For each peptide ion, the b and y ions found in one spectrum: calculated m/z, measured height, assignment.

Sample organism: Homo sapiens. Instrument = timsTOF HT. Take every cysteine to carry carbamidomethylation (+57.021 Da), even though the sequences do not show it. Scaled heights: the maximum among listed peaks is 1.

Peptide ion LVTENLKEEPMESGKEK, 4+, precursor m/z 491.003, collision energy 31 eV
461.27 : 1.00 = y(4)
404.25 : 0.68 = y(3)
779.38 : 0.67 = b(14)²⁺
548.30 : 0.55 = y(5)
808.39 : 0.49 = y(7)
1163.52 : 0.45 = y(10)
905.44 : 0.42 = y(8)
453.22 : 0.28 = y(8)²⁺
702.86 : 0.28 = y(12)²⁺
1034.48 : 0.28 = y(9)
677.35 : 0.24 = y(6)

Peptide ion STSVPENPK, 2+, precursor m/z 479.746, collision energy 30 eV
244.17 : 1.00 = y(2)
276.12 : 0.90 = b(3)
584.30 : 0.47 = y(5)
358.21 : 0.32 = y(3)
683.37 : 0.22 = y(6)
770.40 : 0.21 = y(7)

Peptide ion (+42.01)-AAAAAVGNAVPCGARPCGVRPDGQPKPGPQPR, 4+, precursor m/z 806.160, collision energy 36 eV
398.20 : 1.00 = b(5)
651.36 : 0.80 = y(6)
1061.59 : 0.74 = y(10)
327.17 : 0.69 = b(4)
1173.56 : 0.48 = b(24)²⁺
497.27 : 0.43 = b(6)
838.44 : 0.19 = b(10)

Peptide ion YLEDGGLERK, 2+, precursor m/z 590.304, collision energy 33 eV
432.26 : 1.00 = y(3)
659.38 : 0.71 = y(6)
303.21 : 0.64 = y(2)
277.15 : 0.59 = b(2)
406.20 : 0.49 = b(3)
1016.54 : 0.49 = y(9)
635.27 : 0.44 = b(6)
903.45 : 0.39 = y(8)
602.36 : 0.38 = y(5)
748.35 : 0.32 = b(7)
545.34 : 0.31 = y(4)
521.22 : 0.19 = b(4)
774.41 : 0.19 = y(7)

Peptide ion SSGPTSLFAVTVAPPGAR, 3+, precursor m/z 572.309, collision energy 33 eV
667.39 : 1.00 = y(7)
497.28 : 0.69 = y(5)
400.23 : 0.46 = y(4)
768.44 : 0.43 = y(8)
568.32 : 0.40 = y(6)
630.31 : 0.39 = b(7)
777.38 : 0.34 = b(8)
1048.53 : 0.24 = b(11)
867.50 : 0.22 = y(9)

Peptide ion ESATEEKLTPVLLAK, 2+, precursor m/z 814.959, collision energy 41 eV
444.32 : 1.00 = y(4)
888.43 : 0.95 = b(8)
741.49 : 0.89 = y(7)
640.44 : 0.83 = y(6)
982.67 : 0.78 = y(9)
1298.68 : 0.73 = b(12)
331.23 : 0.64 = y(3)
1185.60 : 0.63 = b(11)
854.57 : 0.57 = y(8)
647.25 : 0.50 = b(6)

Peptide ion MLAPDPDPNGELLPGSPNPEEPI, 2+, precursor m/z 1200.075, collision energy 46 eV
358.20 : 1.00 = y(3)
316.17 : 0.90 = b(3)
1036.49 : 0.90 = y(10)
229.15 : 0.82 = y(2)
882.42 : 0.67 = y(8)
1363.66 : 0.67 = b(13)
740.33 : 0.63 = b(7)
584.29 : 0.61 = y(5)
1460.71 : 0.57 = b(14)
795.39 : 0.47 = y(7)
1250.57 : 0.47 = b(12)

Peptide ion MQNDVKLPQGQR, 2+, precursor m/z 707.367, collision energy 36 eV
260.11 : 1.00 = b(2)
698.39 : 0.60 = y(6)
489.18 : 0.41 = b(4)
1154.63 : 0.27 = y(10)
588.24 : 0.24 = b(5)
585.31 : 0.23 = y(5)
826.49 : 0.22 = y(7)

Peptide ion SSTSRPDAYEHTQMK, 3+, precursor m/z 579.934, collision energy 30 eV
468.72 : 1.00 = y(7)²⁺
731.84 : 0.95 = y(12)²⁺
504.23 : 0.93 = y(8)²⁺
519.25 : 0.90 = b(5)
782.36 : 0.90 = y(13)²⁺
507.26 : 0.88 = y(4)
730.82 : 0.78 = b(13)²⁺
644.32 : 0.77 = y(5)
773.36 : 0.65 = y(6)
731.33 : 0.64 = b(7)
825.88 : 0.45 = y(14)²⁺
965.43 : 0.45 = b(9)
936.42 : 0.44 = y(7)
802.37 : 0.41 = b(8)

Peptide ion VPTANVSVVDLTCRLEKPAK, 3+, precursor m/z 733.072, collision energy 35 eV
218.15 : 1.00 = y(2)
808.45 : 0.60 = y(14)²⁺
572.34 : 0.56 = y(5)
443.30 : 0.52 = y(4)
1001.56 : 0.39 = y(8)
483.26 : 0.39 = b(5)
298.18 : 0.37 = b(3)
915.00 : 0.37 = y(16)²⁺
669.36 : 0.33 = b(7)
950.52 : 0.31 = y(17)²⁺
877.96 : 0.29 = b(16)²⁺
582.32 : 0.28 = b(6)
608.35 : 0.27 = y(10)²⁺
1001.04 : 0.26 = y(18)²⁺
1215.69 : 0.25 = y(10)
1026.05 : 0.25 = b(19)²⁺
315.20 : 0.23 = y(3)
715.40 : 0.21 = y(12)²⁺
857.98 : 0.18 = y(15)²⁺
369.21 : 0.16 = b(4)
1049.57 : 0.16 = y(19)²⁺
982.52 : 0.15 = b(10)

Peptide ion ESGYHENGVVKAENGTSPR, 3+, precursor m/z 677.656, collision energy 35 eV
729.37 : 1.00 = y(14)²⁺
703.27 : 0.82 = b(6)
664.85 : 0.80 = y(13)²⁺
959.49 : 0.78 = y(9)
460.25 : 0.69 = y(4)
973.40 : 0.65 = b(9)
480.25 : 0.65 = y(9)²⁺
797.90 : 0.64 = y(15)²⁺
636.30 : 0.60 = b(12)²⁺
517.27 : 0.54 = y(5)
760.36 : 0.49 = y(7)
574.23 : 0.42 = b(5)
831.40 : 0.39 = y(8)
907.94 : 0.39 = y(17)²⁺
631.32 : 0.36 = y(6)
817.31 : 0.30 = b(7)
1072.47 : 0.29 = b(10)
437.17 : 0.26 = b(4)
272.17 : 0.21 = y(2)

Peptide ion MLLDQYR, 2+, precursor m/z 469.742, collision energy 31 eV
694.35 : 1.00 = y(5)
581.27 : 0.62 = y(4)
807.44 : 0.46 = y(6)
466.24 : 0.38 = y(3)
338.18 : 0.28 = y(2)
245.13 : 0.11 = b(2)

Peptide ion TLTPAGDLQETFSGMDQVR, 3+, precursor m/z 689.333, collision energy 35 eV
316.19 : 1.00 = b(3)
705.33 : 0.62 = y(6)
875.91 : 0.56 = y(16)²⁺
939.44 : 0.56 = y(8)
1040.48 : 0.45 = y(9)
649.30 : 0.44 = y(11)²⁺
1653.75 : 0.41 = y(15)
656.33 : 0.32 = b(7)
792.37 : 0.31 = y(7)
517.27 : 0.27 = y(4)
648.31 : 0.27 = y(5)
484.28 : 0.24 = b(5)
897.47 : 0.22 = b(9)
1026.51 : 0.22 = b(10)
769.41 : 0.20 = b(8)

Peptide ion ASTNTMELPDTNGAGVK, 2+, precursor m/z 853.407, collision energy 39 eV
858.43 : 1.00 = y(9)
1100.56 : 0.88 = y(11)
475.21 : 0.77 = b(5)
431.26 : 0.72 = y(5)
735.30 : 0.49 = b(7)
1060.46 : 0.29 = b(10)